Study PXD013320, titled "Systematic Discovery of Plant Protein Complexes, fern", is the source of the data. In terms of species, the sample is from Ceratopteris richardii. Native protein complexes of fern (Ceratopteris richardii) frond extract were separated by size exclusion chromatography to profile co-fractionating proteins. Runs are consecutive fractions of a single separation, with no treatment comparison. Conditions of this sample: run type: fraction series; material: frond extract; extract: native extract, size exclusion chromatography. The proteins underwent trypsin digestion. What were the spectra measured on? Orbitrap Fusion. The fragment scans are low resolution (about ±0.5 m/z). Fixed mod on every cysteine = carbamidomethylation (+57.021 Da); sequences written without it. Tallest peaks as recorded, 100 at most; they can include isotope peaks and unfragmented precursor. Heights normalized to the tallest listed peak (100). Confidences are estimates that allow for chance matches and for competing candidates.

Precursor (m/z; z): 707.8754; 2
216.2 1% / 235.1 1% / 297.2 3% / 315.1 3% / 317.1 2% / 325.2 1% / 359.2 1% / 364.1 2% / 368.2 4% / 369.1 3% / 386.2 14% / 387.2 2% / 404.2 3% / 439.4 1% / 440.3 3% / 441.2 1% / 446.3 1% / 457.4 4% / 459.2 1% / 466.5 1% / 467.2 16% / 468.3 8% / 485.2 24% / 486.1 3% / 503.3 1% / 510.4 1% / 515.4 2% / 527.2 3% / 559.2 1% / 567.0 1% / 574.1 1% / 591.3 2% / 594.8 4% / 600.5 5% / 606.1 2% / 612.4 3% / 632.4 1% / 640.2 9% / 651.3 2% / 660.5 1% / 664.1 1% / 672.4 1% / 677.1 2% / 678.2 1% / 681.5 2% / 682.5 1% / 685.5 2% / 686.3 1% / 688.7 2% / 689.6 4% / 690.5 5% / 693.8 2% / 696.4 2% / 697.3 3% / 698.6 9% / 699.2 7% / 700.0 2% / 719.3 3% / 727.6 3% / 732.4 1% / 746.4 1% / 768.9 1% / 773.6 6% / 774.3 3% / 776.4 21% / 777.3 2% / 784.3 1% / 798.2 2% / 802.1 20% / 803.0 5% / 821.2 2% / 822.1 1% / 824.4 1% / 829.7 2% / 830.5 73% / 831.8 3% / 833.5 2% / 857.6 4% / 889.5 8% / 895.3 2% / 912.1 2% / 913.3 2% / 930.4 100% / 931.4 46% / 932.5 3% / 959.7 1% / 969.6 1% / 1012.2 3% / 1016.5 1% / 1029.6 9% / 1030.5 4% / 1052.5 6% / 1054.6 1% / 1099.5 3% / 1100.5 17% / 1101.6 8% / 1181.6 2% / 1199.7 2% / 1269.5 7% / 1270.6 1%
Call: NTVAVPSGGWSAIR 0.99
Chemical formula: C62H99N19O19
Calculated monoisotopic mass: 1413.7365 Da
Precursor mass error: -0.2 ppm
Intensity explained: 48%
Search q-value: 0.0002
Measured neutral mass: 1413.736 Da
Peak identities: b3-H2O = 297.2; b3 = 315.1; b4-H2O = 368.2; b4 = 386.2; b4 isotope = 387.2; a5 = 457.4; b5-H2O = 467.2; b5 = 485.2; b5 isotope = 486.1; y12²⁺ = 600.5; precursor-H2O²⁺ = 698.6; y9 = 930.4; y9 isotope = 931.4; y10 = 1029.6; y10 isotope = 1030.5; y11 = 1100.5; y11 isotope = 1101.6; y12-H2O = 1181.6; y12 = 1199.7